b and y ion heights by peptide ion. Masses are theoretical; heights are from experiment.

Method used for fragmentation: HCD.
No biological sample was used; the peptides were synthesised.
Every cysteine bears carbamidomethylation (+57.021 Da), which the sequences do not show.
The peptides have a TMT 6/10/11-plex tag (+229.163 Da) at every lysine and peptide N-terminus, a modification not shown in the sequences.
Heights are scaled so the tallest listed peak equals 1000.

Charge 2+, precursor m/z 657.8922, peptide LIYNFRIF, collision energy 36
166.086  80 y1
343.254  660 b1
456.338  790 b2
518.811  1000 b6^2+
582.340  110 y4
619.402  540 b3
696.383  140 y5
733.445  970 b4
859.446  480 y6
880.513  460 b5
972.530  660 y7

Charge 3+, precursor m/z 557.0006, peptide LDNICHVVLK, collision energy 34
343.254  10 b1
376.276  300 y1
412.781  120 y5^2+
458.281  80 b2
489.360  540 y2
491.753  970 b6^2+
541.287  450 b7^2+
572.324  180 b3
588.428  1000 y3
590.821  180 b8^2+
606.360  40 y8^2+
647.363  30 b9^2+
685.408  240 b4
687.497  330 y4
824.556  70 y5
845.439  400 b5
982.498  30 b6

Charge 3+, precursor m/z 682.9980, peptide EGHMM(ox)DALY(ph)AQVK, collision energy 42
277.150  410 b3^2+
342.670  250 b4^2+
359.213  70 b1
376.276  800 y1
416.188  160 b5^2+
416.234  140 b2
473.702  1000 b6^2+
475.344  360 y2
509.220  300 b7^2+
553.293  670 b3
565.762  20 b8^2+
603.403  140 y3
674.440  210 y4
684.334  110 b4
687.277  10 b9^2+
917.469  60 y5
946.396  20 b6
1030.554  10 y6

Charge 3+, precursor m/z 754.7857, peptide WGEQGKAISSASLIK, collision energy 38
376.276  1000 y1
416.250  310 b1
489.360  400 y2
572.829  310 b6^2+
602.314  210 b3
602.444  250 y3
608.348  710 b7^2+
664.890  420 b8^2+
689.476  250 y4
708.406  280 b9^2+
751.922  260 b10^2+
760.513  210 y5
766.992  130 y11^2+
787.441  300 b11^2+
830.957  540 b12^2+
847.545  220 y6
887.499  400 b13^2+
924.054  470 y14^2+
934.577  490 y7
944.041  330 b14^2+

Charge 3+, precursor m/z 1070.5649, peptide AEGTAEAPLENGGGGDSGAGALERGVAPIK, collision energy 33
301.207  220 b1
376.276  400 y1
430.250  330 b2
485.324  220 y7^2+
487.271  90 b3
489.360  20 y2
549.845  30 y8^2+
586.413  430 y3
588.319  170 b4
606.387  30 y9^2+
641.906  30 y10^2+
657.450  200 y4
659.356  190 b5
670.417  60 y11^2+
705.935  20 y12^2+
734.446  40 y13^2+
756.518  30 y5
777.962  1000 y14^2+
788.399  470 b6
813.540  100 y6
835.475  20 y15^2+
859.436  550 b7
863.986  20 y16^2+
892.497  40 y17^2+
921.008  50 y18^2+
949.518  80 y19^2+
956.489  20 b8
969.641  20 y7
1006.540  190 y20^2+
1127.603  20 y22^2+
1176.130  270 y23^2+
1198.615  80 b10
1199.078  30 b24^2+
1211.648  120 y24^2+
1276.169  30 y25^2+
1311.688  30 y26^2+
1312.658  110 b11
1369.680  20 b12
1390.722  40 y28^2+
1417.710  20 b29^2+
1426.701  20 b13
1455.244  10 y29^2+
1467.885  10 y13
1554.917  20 y14
1655.771  50 b16

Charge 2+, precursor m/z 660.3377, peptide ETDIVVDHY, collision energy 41
319.140  160 y2
359.213  90 b1
434.167  40 y3
460.260  50 b2
533.235  10 y4
575.287  1000 b3
688.371  570 b4
787.440  340 b5
886.508  60 b6
1001.535  190 b7

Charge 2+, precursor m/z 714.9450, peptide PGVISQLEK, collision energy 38
327.223  20 b1
376.276  790 y1
384.244  550 b2
483.313  1000 b3
505.318  330 y2
596.397  480 b4
618.402  270 y3
683.429  220 b5
746.461  150 y4
811.488  270 b6
833.493  510 y5
924.572  140 b7
946.577  300 y6
1045.646  60 y7
1053.614  150 b8
1102.667  80 y8

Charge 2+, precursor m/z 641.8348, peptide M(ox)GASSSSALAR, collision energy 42
175.119  1000 y1
246.156  120 y2
359.240  40 y3
430.277  120 y4
434.227  30 b2
505.264  50 b3
517.309  120 y5
592.296  50 b4
604.341  160 y6
679.328  50 b5
691.373  180 y7
766.360  30 b6
778.405  200 y8
849.442  200 y9
853.392  80 b7
906.464  750 y10
924.429  100 b8

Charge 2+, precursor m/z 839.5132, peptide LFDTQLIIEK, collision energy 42
343.254  850 b1
376.276  830 y1
490.323  280 b2
505.318  450 y2
605.350  1000 b3
618.402  440 y3
706.397  230 b4
731.486  210 y4
834.456  630 b5
844.570  100 y5
947.540  390 b6
972.629  20 y6
1060.624  180 b7
1073.677  50 y7
1173.708  40 b8
1188.704  10 y8
1302.751  20 b9
1335.772  20 y9

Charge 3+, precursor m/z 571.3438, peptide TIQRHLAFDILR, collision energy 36
175.119  440 y1
288.203  70 y2
331.218  40 b1
364.734  120 b4^2+
401.287  360 y3
433.264  40 b5^2+
444.302  70 b2
489.806  40 b6^2+
492.785  50 y8^2+
516.314  30 y4
525.325  70 b7^2+
598.859  50 b8^2+
656.372  1000 b9^2+
663.382  90 y5
691.407  70 y11^2+
712.914  170 b10^2+
728.462  30 b4
734.420  220 y6
769.456  190 b11^2+
847.504  180 y7
984.562  210 y8

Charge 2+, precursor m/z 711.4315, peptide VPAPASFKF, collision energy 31
329.239  1000 b1
426.291  20 b2
463.271  110 y6^2+
497.328  90 b3
498.789  10 y7^2+
523.344  70 y2
547.316  50 y8^2+
628.892  50 b8^2+
665.418  10 b5
670.413  50 y3
752.450  10 b6
757.445  70 y4
828.482  20 y5
925.534  210 y6
996.572  30 y7
1093.624  640 y8

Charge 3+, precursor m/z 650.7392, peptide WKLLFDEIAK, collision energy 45
376.276  1000 y1
387.257  680 b2^2+
416.250  380 b1
443.799  370 b3^2+
447.313  760 y2
500.341  280 b4^2+
560.397  230 y3
573.876  90 b5^2+
631.389  730 b6^2+
689.440  340 y4
695.910  170 b7^2+
773.507  160 b2
804.466  220 y5
886.591  110 b3
951.535  230 y6
999.676  100 b4
1064.619  110 y7
1261.771  120 b6

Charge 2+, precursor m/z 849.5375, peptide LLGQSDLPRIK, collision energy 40
343.254  1000 b1
376.276  460 y1
428.303  100 y5^2+
456.338  320 b2
489.360  200 y2
513.360  150 b3
593.361  30 y8^2+
605.361  70 b9^2+
641.418  110 b4
645.461  40 y3
728.450  50 b5
742.514  300 y4
843.477  610 b6
855.598  910 y5
956.561  120 b7
970.625  30 y6
1057.657  70 y7
1185.715  30 y8
1242.737  170 y9
1355.821  150 y10

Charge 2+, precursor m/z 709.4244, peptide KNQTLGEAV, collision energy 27
118.086  20 y1
189.123  50 y2
465.792  160 b4^2+
488.271  20 y5
522.334  360 b5^2+
550.845  160 b6^2+
587.428  40 b1
589.319  10 y6
615.366  1000 b7^2+
650.885  780 b8^2+
829.530  20 b3
930.577  20 b4
1043.661  20 b5
1100.683  10 b6